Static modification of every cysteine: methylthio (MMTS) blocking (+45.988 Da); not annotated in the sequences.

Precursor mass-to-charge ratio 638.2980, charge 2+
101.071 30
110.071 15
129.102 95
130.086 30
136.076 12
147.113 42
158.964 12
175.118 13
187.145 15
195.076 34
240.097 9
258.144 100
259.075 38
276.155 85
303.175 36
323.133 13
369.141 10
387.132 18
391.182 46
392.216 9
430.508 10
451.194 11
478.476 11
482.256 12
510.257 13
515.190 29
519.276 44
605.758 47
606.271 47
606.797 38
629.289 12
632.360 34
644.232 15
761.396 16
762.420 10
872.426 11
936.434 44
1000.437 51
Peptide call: [Gln->pyro-Glu]-QM[Oxidation]QQELKDEK 99%
PTMs: cyclisation to pyroglutamate on the N-terminus and oxidation on M2
Error: +0.1 ppm
Cleavages seen: 8 of 9
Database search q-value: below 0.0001
Organism: Saccharomyces cerevisiae
Assigned peaks: 101.07 is imm. Q | 129.10 is y1-H2O | 130.09 is y1-NH3 | 147.11 is y1 | 195.08 is b2-CH4SO | 258.14 is y2-H2O | 259.08 is b2 | 276.16 is y2 | 323.13 is b3-CH4SO | 387.13 is b3 | 391.18 is y3 | 451.19 is b4-CH4SO | 515.19 is b4 | 519.28 is y4 | 629.29 is parent-H2O(2+) | 632.36 is y5 | 644.23 is b5 | 761.40 is y6 | 872.43 is y7-NH3 | 936.43 is b8-CH4SO | 1000.44 is b8

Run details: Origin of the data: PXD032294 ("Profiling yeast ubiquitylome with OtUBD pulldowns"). This sample is of Saccharomyces cerevisiae origin. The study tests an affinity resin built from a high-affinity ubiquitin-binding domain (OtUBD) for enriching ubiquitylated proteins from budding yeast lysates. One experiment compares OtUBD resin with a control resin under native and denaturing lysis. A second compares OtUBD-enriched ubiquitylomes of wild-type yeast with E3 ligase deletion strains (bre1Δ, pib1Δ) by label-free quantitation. The sample: material: whole cell lysate, affinity pulldown eluate; medium: YPD; time: mid-exponential phase. The sample was digested using trypsin. Data were collected on Q Exactive.